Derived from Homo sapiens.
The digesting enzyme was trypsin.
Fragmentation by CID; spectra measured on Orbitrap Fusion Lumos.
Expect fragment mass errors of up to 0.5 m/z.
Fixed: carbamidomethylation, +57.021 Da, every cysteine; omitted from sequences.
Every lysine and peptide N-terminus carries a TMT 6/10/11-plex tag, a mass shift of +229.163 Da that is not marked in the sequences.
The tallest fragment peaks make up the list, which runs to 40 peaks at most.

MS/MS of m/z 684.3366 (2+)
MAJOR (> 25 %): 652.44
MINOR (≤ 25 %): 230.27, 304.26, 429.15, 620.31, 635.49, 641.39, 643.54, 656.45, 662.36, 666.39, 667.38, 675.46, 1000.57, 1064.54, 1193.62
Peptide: ESQM(+15.99)TIEER (strong)
Modifications: oxidation on M4 | Chemical formula: C52[13C]4H95N14[15N]O22S | Mass error: -1.1 ppm | Bond coverage: 2 of 8 | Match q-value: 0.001 | Neutral mass: 1366.659 Da | Order not shown by the fragments: E1-E7
Ions assigned: {"y2": 304.26, "parent-18^2": 675.46, "b7": 1064.54, "b8": 1193.62}